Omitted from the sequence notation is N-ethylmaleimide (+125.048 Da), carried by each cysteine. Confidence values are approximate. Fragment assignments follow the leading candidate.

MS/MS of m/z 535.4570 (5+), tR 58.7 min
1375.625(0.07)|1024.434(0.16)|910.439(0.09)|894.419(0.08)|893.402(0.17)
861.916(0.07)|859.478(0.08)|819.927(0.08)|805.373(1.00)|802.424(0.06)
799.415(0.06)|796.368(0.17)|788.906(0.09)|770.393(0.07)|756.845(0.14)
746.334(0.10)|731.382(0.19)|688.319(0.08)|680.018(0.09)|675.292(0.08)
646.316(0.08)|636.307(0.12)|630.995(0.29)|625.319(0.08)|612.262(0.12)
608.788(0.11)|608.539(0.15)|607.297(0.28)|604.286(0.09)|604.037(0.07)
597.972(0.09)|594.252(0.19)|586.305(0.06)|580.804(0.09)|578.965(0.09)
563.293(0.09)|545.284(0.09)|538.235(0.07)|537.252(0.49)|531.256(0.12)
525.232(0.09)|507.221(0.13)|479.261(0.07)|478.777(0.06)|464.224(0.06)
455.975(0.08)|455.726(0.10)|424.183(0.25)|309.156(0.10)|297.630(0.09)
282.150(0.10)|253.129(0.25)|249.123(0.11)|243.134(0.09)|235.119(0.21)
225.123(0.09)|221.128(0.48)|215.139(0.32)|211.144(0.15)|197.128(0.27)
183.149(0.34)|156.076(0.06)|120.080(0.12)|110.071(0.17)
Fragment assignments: {"538.235": "y3", "675.292": "y4", "746.334": "y5", "893.402": "y6", "1024.434": "y7", "1375.625": "y10", "688.319": "y10²⁺", "756.845": "y11²⁺", "805.373": "y12²⁺", "537.252": "y12³⁺", "861.916": "y13²⁺", "910.439": "y14²⁺", "607.297": "y14³⁺", "636.307": "y15³⁺", "243.134": "b2", "796.368": "y12-H2O²⁺", "225.123": "b2-H2O", "215.139": "a2", "183.149": "LP-CO internal", "211.144": "LP internal", "235.119": "PH internal", "309.156": "PPN internal", "424.183": "PPND internal", "525.232": "PPNDT internal", "586.305": "PHTHI internal", "612.262": "PPNDTS internal", "110.071": "immonium H", "120.080": "immonium F"}
Match: ELPPNDTSPLPHTHIMFAHCYK (0.99)
Chemical formula: C121H177N31O34S2 | Bonds covered: 12 of 21 | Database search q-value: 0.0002 | Order taken from the database: E1-L2, P3-T7, T13-I15, C20-K22

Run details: The study's record names Yarrowia lipolytica and Rhodotorula toruloides. Experimental condition: strain: IFO0880; material: cells; method: label-free data-dependent acquisition, Orbitrap Fusion Lumos. Cleaved with trypsin. Acquired with HCD fragmentation.